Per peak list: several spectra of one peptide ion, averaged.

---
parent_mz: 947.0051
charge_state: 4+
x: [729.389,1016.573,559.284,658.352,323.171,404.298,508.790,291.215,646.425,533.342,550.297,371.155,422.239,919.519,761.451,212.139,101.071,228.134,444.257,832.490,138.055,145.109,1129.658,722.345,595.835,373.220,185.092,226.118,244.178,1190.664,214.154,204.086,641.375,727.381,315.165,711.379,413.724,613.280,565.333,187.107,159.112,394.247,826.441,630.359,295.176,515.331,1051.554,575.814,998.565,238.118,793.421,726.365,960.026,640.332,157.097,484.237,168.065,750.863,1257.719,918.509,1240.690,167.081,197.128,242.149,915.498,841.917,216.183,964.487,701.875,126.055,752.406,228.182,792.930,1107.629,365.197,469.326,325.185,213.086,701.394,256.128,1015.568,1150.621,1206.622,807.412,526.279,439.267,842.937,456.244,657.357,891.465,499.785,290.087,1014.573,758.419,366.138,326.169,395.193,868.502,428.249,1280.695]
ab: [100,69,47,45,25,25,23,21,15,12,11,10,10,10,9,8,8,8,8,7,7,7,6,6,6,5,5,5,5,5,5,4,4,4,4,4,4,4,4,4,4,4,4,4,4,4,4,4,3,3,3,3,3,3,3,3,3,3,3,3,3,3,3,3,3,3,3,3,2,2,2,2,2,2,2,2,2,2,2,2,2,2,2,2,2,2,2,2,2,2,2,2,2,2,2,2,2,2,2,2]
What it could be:
- [iTRAQ4plex]-VEADVAPPQVQGDLK[iTRAQ4plex]T[Phospho]PDLSVQLPSADLELK[iTRAQ4plex], likely, 80%
- [iTRAQ4plex]-VEADVAPPQVQGDLK[iTRAQ4plex]TPDLS[Phospho]VQLPSADLELK[iTRAQ4plex], unlikely, 15%
Peak annotations under the best match: 291.22 y1; 404.30 y2; 533.34 y3; 646.43 y4; 761.45 y5; 832.49 y6; 919.52 y7; 1016.57 y8; 508.79 y8^2; 1129.66 y9; 565.33 y9^2; 1257.72 y10; 244.18 b1; 373.22 b2; 444.26 b3; 559.28 b4; 658.35 b5; 729.39 b6; 826.44 b7; 1051.55 b9; 1150.62 b10; 918.51 b15^2; 515.33 y3-H2O; 998.57 y8-H2O; 499.79 y8-H2O^2; 1240.69 y10-NH3; 711.38 b6-H2O; 960.03 b16-H3PO4^2; 216.18 a1; 630.36 a5; 701.39 a6; 157.10 int. PS-CO; 159.11 int. SV-CO; 167.08 int. PS-H2O; 185.09 int. PS; 187.11 int. SV; 213.09 int. PD; 214.15 int. QL-CO; 226.12 int. PQ; 228.13 int. QV; 238.12 int. PSA-H2O; 242.15 int. QL; 256.13 int. PSA; 315.17 int. SVQ; 323.17 int. PPQ; 325.19 int. PQV; 326.17 int. PDL; 371.16 int. PSAD; 422.24 int. PPQV; 428.25 int. LSVQ; 484.24 int. PSADL; 550.30 int. PPQVQ; 613.28 int. PSADLE; 640.33 int. PDLSVQ; 101.07 Q immonium; 145.11 intact tag

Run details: The biological source of the sample is Mus musculus. Precursor fragmentation: HCD.